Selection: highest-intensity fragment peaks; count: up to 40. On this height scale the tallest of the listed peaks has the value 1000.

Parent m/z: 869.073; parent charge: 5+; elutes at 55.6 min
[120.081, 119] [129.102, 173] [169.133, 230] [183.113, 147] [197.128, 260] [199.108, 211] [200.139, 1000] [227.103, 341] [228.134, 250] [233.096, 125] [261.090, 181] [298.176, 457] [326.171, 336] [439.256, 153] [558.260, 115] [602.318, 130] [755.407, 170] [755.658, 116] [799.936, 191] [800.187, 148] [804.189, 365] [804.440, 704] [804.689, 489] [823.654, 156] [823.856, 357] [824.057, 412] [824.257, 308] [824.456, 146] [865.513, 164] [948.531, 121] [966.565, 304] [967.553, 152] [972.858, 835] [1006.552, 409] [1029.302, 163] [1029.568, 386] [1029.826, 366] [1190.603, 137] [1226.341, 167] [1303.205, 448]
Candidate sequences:
1. NLPEVLYLQGEAYLKQNELDKALINFMNITGTYKGLVK [60%]
Measured neutral mass: 4340.329 Da
Peak labels:
- y_8, 865.51
- y_9 +T, 966.57
- b_2 +NL, 228.13
- b_26+++, 1006.55
- y_1-H2O, 129.10
- a_2, 200.14
- immonium F, 120.08

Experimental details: organism=Akkermansia muciniphila ATCC BAA-835. Protease for the digest: trypsin. Fragmentation by HCD; spectra measured on Orbitrap Exploris 480.